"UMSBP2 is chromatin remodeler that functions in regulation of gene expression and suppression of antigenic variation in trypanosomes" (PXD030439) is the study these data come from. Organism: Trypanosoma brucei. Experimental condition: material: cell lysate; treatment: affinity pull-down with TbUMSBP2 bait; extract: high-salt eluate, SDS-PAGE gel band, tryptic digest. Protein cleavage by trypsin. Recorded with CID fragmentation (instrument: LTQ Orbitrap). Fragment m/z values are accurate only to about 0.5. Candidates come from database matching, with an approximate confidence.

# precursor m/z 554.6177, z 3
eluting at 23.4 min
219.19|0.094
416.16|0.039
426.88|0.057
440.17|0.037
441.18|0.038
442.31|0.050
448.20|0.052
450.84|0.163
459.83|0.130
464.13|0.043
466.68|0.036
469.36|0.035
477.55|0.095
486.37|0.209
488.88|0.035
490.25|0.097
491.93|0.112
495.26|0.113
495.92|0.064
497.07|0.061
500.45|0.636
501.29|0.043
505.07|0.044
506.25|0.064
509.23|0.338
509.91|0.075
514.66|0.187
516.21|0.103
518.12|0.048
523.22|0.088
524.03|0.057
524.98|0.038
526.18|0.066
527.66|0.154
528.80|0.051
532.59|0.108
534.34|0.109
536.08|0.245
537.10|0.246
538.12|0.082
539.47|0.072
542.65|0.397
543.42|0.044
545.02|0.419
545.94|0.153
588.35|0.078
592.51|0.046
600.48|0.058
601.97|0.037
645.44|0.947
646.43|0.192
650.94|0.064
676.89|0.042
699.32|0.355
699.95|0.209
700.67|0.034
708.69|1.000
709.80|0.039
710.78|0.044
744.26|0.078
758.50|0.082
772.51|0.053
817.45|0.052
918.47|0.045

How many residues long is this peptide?
Its length is 16 residues.

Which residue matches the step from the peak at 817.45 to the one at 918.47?
gap=101.02; residue=threonine (T); residue mass=101.05

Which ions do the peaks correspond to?
y6 = 588.35, y7 +G = 645.44, y13++ = 650.94, y14++ +D = 708.69, b7 = 817.45, b8 +T = 918.47, b8++ = 459.83, b9++ +V = 509.23, b12++ +GGA = 601.97, y4-H2O = 442.31, y11-H2O++ = 545.02, b8-H2O++ = 450.84, b9-H2O++ = 500.45, a2 = 219.19, y7 iso1 = 646.43

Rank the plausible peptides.
FVDGHNM(+15.99)TVGGALVTK (prob. 99%)